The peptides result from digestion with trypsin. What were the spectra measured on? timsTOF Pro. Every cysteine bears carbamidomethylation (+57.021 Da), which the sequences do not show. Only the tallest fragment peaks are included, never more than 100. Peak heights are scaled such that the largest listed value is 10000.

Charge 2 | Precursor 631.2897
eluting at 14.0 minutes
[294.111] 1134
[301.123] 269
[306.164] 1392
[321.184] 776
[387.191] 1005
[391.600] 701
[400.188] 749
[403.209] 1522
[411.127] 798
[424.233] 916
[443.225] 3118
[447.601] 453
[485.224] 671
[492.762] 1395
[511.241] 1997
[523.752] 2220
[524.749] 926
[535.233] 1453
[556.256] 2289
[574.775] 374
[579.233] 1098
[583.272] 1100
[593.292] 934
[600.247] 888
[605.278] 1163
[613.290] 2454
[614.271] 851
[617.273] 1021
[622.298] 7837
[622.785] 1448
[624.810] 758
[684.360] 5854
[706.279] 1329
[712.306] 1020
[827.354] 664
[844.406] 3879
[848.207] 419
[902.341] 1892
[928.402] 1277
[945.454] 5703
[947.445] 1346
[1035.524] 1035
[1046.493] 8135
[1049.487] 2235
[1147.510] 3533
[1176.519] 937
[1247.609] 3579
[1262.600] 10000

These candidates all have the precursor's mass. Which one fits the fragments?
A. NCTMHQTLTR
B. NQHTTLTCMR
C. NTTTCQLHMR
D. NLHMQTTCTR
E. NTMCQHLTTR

C. How many b and y ions match? 0 for A, 1 for B, 8 for C, 0 for D and 2 for E.

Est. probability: 0.99
Marked peaks:
ion	m/z
y2	306.164
b4-H2O	400.188
y3	443.225
y8++	523.752
b9-H2O++	535.233
precursor-H2O++	622.298
precursor-NH3++	622.785
y5	684.360
b6	706.279
y6-NH3	827.354
y6	844.406
y7-NH3	928.402
y7	945.454
y8	1046.493